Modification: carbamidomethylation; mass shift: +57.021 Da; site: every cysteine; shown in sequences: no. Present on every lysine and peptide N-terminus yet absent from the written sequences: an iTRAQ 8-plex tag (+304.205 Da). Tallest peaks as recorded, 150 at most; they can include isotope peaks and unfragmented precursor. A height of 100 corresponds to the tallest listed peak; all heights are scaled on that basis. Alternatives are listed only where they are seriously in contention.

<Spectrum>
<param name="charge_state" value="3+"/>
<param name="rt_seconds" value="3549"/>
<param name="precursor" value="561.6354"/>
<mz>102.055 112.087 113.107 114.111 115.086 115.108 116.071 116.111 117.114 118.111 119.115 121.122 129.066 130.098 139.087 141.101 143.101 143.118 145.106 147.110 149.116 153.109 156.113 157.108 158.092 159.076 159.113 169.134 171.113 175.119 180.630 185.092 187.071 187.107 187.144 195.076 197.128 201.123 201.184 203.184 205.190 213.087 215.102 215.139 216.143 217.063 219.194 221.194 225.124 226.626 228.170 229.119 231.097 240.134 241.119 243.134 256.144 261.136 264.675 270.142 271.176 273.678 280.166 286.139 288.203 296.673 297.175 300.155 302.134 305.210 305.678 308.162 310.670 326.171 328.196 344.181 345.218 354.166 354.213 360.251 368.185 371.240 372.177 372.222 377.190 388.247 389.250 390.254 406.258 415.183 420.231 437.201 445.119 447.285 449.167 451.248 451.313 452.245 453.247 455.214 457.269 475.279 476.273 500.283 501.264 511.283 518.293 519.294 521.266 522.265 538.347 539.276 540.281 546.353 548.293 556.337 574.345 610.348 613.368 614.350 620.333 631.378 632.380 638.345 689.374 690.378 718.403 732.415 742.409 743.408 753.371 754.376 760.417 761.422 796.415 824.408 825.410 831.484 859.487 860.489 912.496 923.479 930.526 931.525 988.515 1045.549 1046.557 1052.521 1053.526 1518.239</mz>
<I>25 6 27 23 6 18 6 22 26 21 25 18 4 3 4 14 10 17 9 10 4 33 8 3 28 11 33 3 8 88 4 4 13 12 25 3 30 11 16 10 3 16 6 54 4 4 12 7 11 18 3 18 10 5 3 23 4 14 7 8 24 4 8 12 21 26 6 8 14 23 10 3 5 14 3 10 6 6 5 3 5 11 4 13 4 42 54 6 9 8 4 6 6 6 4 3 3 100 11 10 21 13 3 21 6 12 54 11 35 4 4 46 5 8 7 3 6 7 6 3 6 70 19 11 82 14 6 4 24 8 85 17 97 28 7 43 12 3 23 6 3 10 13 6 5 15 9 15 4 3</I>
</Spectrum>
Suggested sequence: M[Oxidation]SVDAVEIETLR, 99%
Chemical formula: C64[13C]7H123N18[15N]O25S | Monoisotopic mass: 1681.8863 Da | Precursor error: -1.2 ppm | Share of listed intensity explained: 80% | From protein: General transcription factor II-I (Gtf2i, Q5U2Y1) | Residues: 102-113 | Neutral mass: 1681.884 Da | Order taken from the database: none
Fragment assignments:
mz,ion
102.055,imm(E)
112.087,imm(R-NH3)
113.107,reporter ion
114.111,reporter ion
115.108,reporter ion
116.111,reporter ion
117.114,reporter ion
118.111,reporter ion
119.115,reporter ion
121.122,reporter ion
143.118,AV-CO internal
157.108,y1-H2O
158.092,y1-NH3
159.076,DA-CO internal
159.113,SV-CO internal
171.113,AV internal
175.119,y1
187.071,DA internal
187.107,SV internal
187.144,TL-CO internal
197.128,TL-H2O internal
201.123,VE-CO internal
213.087,ET-H2O internal
215.102,VD internal
215.139,TL internal
216.143,TL internal isotope
225.124,EI-H2O internal
229.119,VE internal
231.097,ET internal
243.134,EI internal
271.176,y2-NH3
286.139,VDA internal
288.203,y2
300.155,AVE internal
302.134,SVD internal
305.210,whole tag
326.171,IET-H2O internal
344.181,IET internal
354.166,EIE-H2O internal
371.240,y3-H2O
372.177,EIE internal
372.222,y3-NH3
389.250,y3
390.254,y3 isotope
415.183,DAVE internal
452.245,b1
453.247,b1 isotope
457.269,IETL internal
475.279,b2-CH4SO
500.283,y4-H2O
501.264,y4-NH3
511.283,a2
518.293,y4
519.294,y4 isotope
521.266,b2-H2O
522.265,b2-H2O isotope
539.276,b2
540.281,b2 isotope
574.345,b3-CH4SO
610.348,a3
613.368,y5-H2O
614.350,y5-NH3
620.333,b3-H2O
631.378,y5
632.380,y5 isotope
638.345,b3
689.374,b4-CH4SO
690.378,b4-CH4SO isotope
742.409,y6-H2O
743.408,y6-H2O isotope
753.371,b4
754.376,b4 isotope
760.417,y6
761.422,y6 isotope
796.415,a5
824.408,b5
825.410,b5 isotope
859.487,y7
860.489,y7 isotope
923.479,b6
930.526,y8
931.525,y8 isotope
988.515,b7-CH4SO
1045.549,y9
1046.557,y9 isotope
1052.521,b7
1053.526,b7 isotope

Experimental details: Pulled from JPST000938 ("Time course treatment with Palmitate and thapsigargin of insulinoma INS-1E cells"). The sample comes from Rattus rattus. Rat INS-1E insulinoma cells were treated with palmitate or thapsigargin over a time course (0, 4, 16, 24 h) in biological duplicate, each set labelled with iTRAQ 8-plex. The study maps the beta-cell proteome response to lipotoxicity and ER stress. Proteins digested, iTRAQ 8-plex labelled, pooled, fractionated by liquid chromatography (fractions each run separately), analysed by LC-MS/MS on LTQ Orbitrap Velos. Experimental condition: material: INS-1E insulinoma cells; strain: INS-1E. Protein digestion was performed with trypsin. Instrument: LTQ Orbitrap Velos, HCD.